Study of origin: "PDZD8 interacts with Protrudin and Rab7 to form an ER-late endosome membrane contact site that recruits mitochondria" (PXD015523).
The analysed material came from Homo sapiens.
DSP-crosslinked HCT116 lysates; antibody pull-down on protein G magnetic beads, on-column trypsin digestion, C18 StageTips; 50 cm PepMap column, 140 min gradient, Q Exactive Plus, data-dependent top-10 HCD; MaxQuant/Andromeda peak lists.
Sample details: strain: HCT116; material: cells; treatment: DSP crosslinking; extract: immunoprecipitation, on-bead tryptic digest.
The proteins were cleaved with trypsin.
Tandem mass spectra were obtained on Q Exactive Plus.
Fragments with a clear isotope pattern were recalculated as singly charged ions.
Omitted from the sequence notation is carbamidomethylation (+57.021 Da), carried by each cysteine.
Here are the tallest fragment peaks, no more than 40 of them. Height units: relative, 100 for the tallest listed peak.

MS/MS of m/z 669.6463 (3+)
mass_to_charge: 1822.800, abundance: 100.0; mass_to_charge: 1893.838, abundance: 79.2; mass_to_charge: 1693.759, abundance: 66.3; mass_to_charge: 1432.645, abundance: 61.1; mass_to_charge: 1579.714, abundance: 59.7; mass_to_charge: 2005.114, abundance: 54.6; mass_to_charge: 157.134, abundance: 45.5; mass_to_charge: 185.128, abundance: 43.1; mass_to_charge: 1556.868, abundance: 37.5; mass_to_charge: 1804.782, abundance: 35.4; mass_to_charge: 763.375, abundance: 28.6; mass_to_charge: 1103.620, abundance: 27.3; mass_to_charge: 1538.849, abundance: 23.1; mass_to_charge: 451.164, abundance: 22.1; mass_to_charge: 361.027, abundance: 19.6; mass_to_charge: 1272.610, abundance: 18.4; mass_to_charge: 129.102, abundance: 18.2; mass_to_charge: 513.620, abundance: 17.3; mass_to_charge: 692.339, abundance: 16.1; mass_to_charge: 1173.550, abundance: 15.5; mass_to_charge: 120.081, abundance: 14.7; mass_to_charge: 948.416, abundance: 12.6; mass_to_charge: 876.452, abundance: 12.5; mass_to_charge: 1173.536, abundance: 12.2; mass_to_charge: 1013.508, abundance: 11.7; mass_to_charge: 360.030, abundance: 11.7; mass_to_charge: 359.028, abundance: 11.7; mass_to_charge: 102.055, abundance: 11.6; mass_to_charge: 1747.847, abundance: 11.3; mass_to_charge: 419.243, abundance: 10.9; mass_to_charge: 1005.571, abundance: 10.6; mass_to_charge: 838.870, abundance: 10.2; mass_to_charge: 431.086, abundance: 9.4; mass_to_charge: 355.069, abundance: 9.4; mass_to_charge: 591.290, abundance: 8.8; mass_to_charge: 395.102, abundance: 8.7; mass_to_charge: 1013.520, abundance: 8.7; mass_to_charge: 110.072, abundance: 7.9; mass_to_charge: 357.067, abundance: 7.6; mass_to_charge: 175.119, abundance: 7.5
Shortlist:
* LAENFCVCHLATGDMLR 0.99
PTMs: only the fixed ones; Precursor error: -0.1 ppm; Explained intensity: 66%; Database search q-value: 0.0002; Protein match: Adenylate kinase 2, mitochondrial (AK2, P54819); Protein's organism: Homo sapiens
Labelled peaks: imm(E) at 102.055; imm(H) at 110.072; imm(F) at 120.081; a2 at 157.134; y1 at 175.119; b2 at 185.128; y3 at 419.243; y5 at 591.290; y6 at 692.339; y7 at 763.375; y14-NH3++ at 838.870; y8 at 876.452; y9 at 1013.520; y10 at 1173.550; y11 at 1272.610; y12 at 1432.645; y13 at 1579.714; y14 at 1693.759; y15-H2O at 1804.782; y15 at 1822.800; y16 at 1893.838